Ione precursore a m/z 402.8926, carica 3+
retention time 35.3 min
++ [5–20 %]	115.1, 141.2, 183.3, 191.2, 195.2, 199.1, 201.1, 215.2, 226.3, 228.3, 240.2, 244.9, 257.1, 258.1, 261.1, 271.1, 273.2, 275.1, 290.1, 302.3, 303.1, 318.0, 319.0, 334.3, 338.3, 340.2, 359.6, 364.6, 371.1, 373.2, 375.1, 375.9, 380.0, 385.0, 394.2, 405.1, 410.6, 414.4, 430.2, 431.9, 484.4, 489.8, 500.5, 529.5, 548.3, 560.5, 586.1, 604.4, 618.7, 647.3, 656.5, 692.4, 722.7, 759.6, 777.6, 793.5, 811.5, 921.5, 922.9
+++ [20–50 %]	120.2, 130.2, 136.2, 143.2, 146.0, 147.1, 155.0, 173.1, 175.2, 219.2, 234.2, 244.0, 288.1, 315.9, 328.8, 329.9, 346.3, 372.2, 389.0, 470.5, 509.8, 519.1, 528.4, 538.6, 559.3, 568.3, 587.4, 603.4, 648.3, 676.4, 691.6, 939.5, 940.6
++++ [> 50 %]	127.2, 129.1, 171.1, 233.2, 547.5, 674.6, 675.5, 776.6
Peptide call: IGPYTFRPGAK (99%)
Modified residues: none
Chemical formula: C57H87N15O14
Bonds covered: 7 of 10
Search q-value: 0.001
Organism: Methylorubrum extorquens
Order taken from the database: P8-K11
Fragment matches: 372.2 = y4, 528.4 = y5, 338.3 = y6++, 776.6 = y7, 389.0 = y7++, 939.5 = y8, 470.5 = y8++, 519.1 = y9++, 346.3 = y9+++, 547.5 = y10++, 171.1 = b2, 340.2 = b6++, 143.2 = a2, 240.2 = a3, 120.2 = imm. F, 136.2 = imm. Y, 777.6 = y7 iso1, 940.6 = y8 iso1

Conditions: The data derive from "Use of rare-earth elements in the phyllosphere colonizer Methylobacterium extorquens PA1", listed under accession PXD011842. The biological source of the sample is Methylorubrum extorquens PA1. The sample: strain: PA1; material: bacterial cells. The proteins had been digested by trypsin. The measurements used Orbitrap Fusion as the mass spectrometer and HCD for fragmentation. Fragment m/z values are accurate only to about 0.5.